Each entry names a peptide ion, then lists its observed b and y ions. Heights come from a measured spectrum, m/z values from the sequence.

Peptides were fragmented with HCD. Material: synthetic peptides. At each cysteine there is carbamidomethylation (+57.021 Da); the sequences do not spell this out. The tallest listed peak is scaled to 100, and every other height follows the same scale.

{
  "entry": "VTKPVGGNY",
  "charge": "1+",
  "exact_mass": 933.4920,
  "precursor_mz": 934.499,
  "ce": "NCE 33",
  "mz": [410.1670, 426.2711, 509.2354, 525.3395, 606.2882, 639.3824, 734.3832, 753.4254, 835.4308],
  "ab": [6, 3, 4, 5, 100, 3, 16, 5, 3],
  "ann": ["y4", "b4", "y5", "b5", "y6", "b7", "y7", "b8", "y8"]
}

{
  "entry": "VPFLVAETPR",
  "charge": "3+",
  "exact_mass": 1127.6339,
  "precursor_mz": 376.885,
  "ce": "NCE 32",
  "mz": [136.5895, 175.1190, 197.1284, 272.1717, 344.1969, 373.2194, 457.2809, 502.2620, 573.2991],
  "ab": [6, 77, 36, 68, 54, 20, 100, 10, 13],
  "ann": ["y2^2+", "y1", "b2", "y2", "b3", "y3", "b4", "y4", "y5"]
}

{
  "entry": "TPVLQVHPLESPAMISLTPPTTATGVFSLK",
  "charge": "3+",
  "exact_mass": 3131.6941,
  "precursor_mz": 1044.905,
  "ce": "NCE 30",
  "mz": [147.1128, 199.1077, 260.1969, 298.1761, 347.2289, 411.2602, 494.2973, 539.3188, 557.8164, 561.3137, 593.3657, 601.3324, 609.8401, 638.3872, 649.8588, 685.3774, 750.8976, 775.4461, 807.4396, 822.4720, 850.9556, 923.5197, 958.0215, 985.5829, 1024.5674, 1114.6255, 1121.6201, 1201.6576, 1218.6729, 1319.7206, 1369.7474, 1432.8046, 1500.7880, 1519.8367, 1613.8719],
  "ab": [3, 5, 1, 5, 2, 3, 6, 4, 4, 10, 3, 7, 83, 5, 5, 54, 21, 11, 9, 5, 4, 5, 4, 2, 6, 9, 19, 14, 100, 22, 11, 1, 8, 5, 4],
  "ann": ["y1", "b2", "y2", "b3", "y3", "b4", "y4", "b5", "b10^2+", "y11^2+", "y5", "b11^2+", "y12^2+", "b6", "b12^2+", "b13^2+", "b14^2+", "b7", "b15^2+", "y8", "b16^2+", "y9", "b18^2+", "b9", "y10", "b10", "y11", "b11", "y12", "y13", "b13", "y14", "b14", "y15", "b15"]
}

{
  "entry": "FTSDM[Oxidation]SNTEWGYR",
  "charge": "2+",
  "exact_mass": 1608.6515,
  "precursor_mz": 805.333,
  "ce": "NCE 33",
  "mz": [175.1190, 249.1234, 338.1823, 395.2037, 451.1823, 580.2455, 581.2831, 710.3256, 811.3734, 925.4163, 1012.4483, 1159.4836, 1274.5106, 1361.5426, 1462.5903],
  "ab": [29, 36, 11, 68, 9, 2, 77, 38, 44, 45, 100, 23, 16, 24, 2],
  "ann": ["y1", "b2", "y2", "y3", "b4", "y9^2+", "y4", "y5", "y6", "y7", "y8", "y9", "y10", "y11", "y12"]
}

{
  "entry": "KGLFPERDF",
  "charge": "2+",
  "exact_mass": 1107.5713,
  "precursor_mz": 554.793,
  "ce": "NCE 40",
  "mz": [166.0863, 186.1237, 281.1132, 299.2078, 332.1585, 405.6927, 414.7400, 437.2143, 446.2762, 472.2534, 566.2569, 663.3097, 672.3715, 810.3781, 923.4622, 980.4836],
  "ab": [5, 13, 4, 13, 5, 1, 1, 19, 11, 2, 5, 100, 2, 38, 16, 57],
  "ann": ["y1", "b2", "y2", "b3", "y5^2+", "y6^2+", "b7^2+", "y3", "b4", "b8^2+", "y4", "y5", "b6", "y6", "y7", "y8"]
}

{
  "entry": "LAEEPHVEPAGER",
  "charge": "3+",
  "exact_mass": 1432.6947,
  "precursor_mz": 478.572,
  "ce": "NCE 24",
  "mz": [175.1190, 185.1284, 265.1401, 314.1711, 339.1663, 361.1830, 388.7005, 443.2137, 447.7250, 453.2218, 496.2514, 529.2729, 537.2667, 560.7727, 625.2940, 658.3155, 660.8126, 677.3253, 757.3839, 991.4955],
  "ab": [1, 26, 3, 3, 1, 1, 1, 3, 5, 4, 47, 10, 1, 7, 100, 6, 87, 1, 4, 1],
  "ann": ["y1", "b2", "y5^2+", "b3", "b6^2+", "y3", "b7^2+", "b4", "y8^2+", "b8^2+", "y9^2+", "y5", "b10^2+", "y10^2+", "y11^2+", "y6", "y12^2+", "b6", "y7", "y9"]
}

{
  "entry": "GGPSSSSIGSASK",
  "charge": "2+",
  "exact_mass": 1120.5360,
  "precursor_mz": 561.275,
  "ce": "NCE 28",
  "mz": [115.0502, 147.1128, 212.1030, 234.1448, 299.1350, 305.1819, 386.1670, 392.2140, 449.2354, 473.1991, 504.2538, 532.7646, 562.3195, 649.3515, 736.3835, 823.4156, 910.4476, 1007.5004],
  "ab": [1, 5, 7, 4, 8, 4, 6, 3, 12, 2, 100, 5, 6, 10, 28, 27, 17, 3],
  "ann": ["b2", "y1", "b3", "y2", "b4", "y3", "b5", "y4", "y5", "b6", "y11^2+", "y12^2+", "y6", "y7", "y8", "y9", "y10", "y11"]
}

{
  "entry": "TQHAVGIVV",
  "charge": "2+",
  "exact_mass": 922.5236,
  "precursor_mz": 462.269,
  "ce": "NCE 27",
  "mz": [118.0863, 217.1547, 230.1135, 269.1426, 297.6534, 330.2387, 354.1954, 367.1725, 387.2602, 403.7296, 438.2096, 537.2780, 594.2994, 707.3835, 806.4519],
  "ab": [29, 35, 1, 1, 1, 1, 10, 5, 1, 3, 10, 14, 28, 100, 26],
  "ann": ["y1", "y2", "b2", "b5^2+", "b6^2+", "y3", "b7^2+", "b3", "y4", "b8^2+", "b4", "b5", "b6", "b7", "b8"]
}

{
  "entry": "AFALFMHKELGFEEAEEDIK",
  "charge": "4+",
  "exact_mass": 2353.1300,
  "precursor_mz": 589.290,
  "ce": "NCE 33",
  "mz": [147.1128, 219.1128, 260.1969, 290.1499, 375.2238, 504.2664, 538.2733, 633.3090, 704.3461, 712.6821, 833.3887, 962.4313, 976.4589],
  "ab": [66, 94, 100, 55, 22, 47, 11, 73, 96, 12, 41, 19, 14],
  "ann": ["y1", "b2", "y2", "b3", "y3", "y4", "b9^2+", "y5", "y6", "y18^3+", "y7", "y8", "y16^2+"]
}

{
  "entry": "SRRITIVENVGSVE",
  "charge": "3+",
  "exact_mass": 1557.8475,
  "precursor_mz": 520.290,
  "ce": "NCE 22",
  "mz": [148.0604, 247.1288, 334.1609, 391.1823, 490.2508, 535.3093, 584.8435, 613.3542, 656.8702, 706.4044],
  "ab": [56, 18, 2, 2, 2, 15, 15, 22, 88, 100],
  "ann": ["y1", "y2", "y3", "y4", "y5", "b9^2+", "b10^2+", "b11^2+", "b12^2+", "b13^2+"]
}

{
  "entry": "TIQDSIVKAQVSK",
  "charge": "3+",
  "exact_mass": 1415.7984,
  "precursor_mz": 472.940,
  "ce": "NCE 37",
  "mz": [147.1128, 215.1390, 234.1448, 330.7056, 333.2133, 380.2398, 443.2556, 461.2718, 480.2979, 532.3090, 537.8113, 601.8406, 660.4039, 759.4723, 872.5564, 959.5884, 1074.6154],
  "ab": [54, 44, 93, 4, 40, 14, 12, 18, 18, 99, 17, 17, 100, 97, 15, 26, 16],
  "ann": ["y1", "b2", "y2", "y6^2+", "y3", "y7^2+", "b8^2+", "y4", "y9^2+", "y5", "y10^2+", "y11^2+", "y6", "y7", "y8", "y9", "y10"]
}

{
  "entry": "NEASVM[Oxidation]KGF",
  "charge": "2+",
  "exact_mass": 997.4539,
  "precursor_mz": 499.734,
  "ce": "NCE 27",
  "mz": [166.0863, 223.1077, 244.0928, 299.1569, 315.1299, 342.6729, 351.2027, 378.1915, 388.6840, 402.1619, 417.1947, 442.7128, 498.2381, 597.3065, 648.2657, 684.3385, 755.3756, 776.3607, 833.3822, 884.4182],
  "ab": [10, 7, 88, 2, 32, 4, 22, 2, 1, 6, 2, 1, 33, 20, 2, 65, 100, 1, 5, 4],
  "ann": ["y1", "y2", "b2", "y5^2+", "b3", "y6^2+", "y3", "y7^2+", "b7^2+", "b4", "b8^2+", "y8^2+", "y4", "y5", "b6", "y6", "y7", "b7", "b8", "y8"]
}

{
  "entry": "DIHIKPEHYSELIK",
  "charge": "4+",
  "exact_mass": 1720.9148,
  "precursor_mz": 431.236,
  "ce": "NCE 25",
  "mz": [147.1128, 187.1441, 229.1183, 260.1969, 295.1814, 304.1818, 324.1750, 366.1772, 372.5292, 373.2809, 376.7131, 378.5294, 407.5401, 415.2276, 417.2294, 445.2425, 450.5543, 452.9222, 479.2613, 485.7589, 488.2490, 498.6086, 502.3235, 509.7638, 536.3032, 558.2902, 567.2905, 589.3555, 607.3562, 610.8066, 622.3377, 675.3279, 678.8797, 731.8699, 752.4189, 889.4778, 1018.5204, 1115.5731],
  "ab": [18, 1, 5, 8, 1, 2, 3, 15, 7, 9, 7, 2, 9, 3, 1, 5, 6, 7, 6, 28, 1, 100, 11, 1, 8, 27, 6, 16, 1, 5, 4, 23, 3, 12, 6, 1, 1, 1],
  "ann": ["y1", "y3^2+", "b2", "y2", "y5^2+", "b5^2+", "b8^3+", "b3", "y9^3+", "y3", "y6^2+", "b9^3+", "b10^3+", "y10^3+", "b7^2+", "y7^2+", "b11^3+", "y11^3+", "b4", "b8^2+", "b12^3+", "y12^3+", "y4", "y8^2+", "y13^3+", "y9^2+", "b9^2+", "y5", "b5", "b10^2+", "y10^2+", "b11^2+", "y11^2+", "b12^2+", "y6", "y7", "y8", "y9"]
}